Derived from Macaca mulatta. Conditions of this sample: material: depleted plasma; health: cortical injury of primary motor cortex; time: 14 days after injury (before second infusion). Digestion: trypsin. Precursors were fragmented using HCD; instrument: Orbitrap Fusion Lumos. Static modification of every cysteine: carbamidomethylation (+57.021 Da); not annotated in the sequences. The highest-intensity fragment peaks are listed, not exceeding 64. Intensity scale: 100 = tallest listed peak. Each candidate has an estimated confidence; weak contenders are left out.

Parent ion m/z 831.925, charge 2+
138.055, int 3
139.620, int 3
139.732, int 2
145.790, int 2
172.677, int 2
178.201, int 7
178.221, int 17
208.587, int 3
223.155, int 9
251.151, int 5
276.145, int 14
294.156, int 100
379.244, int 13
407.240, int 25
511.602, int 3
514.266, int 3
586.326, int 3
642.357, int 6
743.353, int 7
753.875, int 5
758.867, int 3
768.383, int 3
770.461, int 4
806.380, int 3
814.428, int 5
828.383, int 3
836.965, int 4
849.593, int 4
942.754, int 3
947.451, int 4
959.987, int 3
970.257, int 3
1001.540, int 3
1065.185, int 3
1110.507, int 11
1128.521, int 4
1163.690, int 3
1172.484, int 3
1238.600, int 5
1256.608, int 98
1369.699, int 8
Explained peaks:
514.266: y4
642.357: y5
770.461: y6
1256.608: y10
1369.699: y11
753.875: y12++
294.156: b3
407.240: b4
758.867: b13++
1238.600: y10-H2O
276.145: b3-H2O
379.244: a4
223.155: internal-HI-CO
251.151: internal-HI
743.353: internal-PNCDKK
Putative IDs:
1. GVHIPNCDKKGFYK (0.99)
Modifications: only the fixed ones; Theoretical neutral mass: 1661.8348 Da; Matched intensity: 75%; Precursor neutral mass: 1661.835 Da; Stretches of unproven order: G1-V2, P5-D8, G11-Y13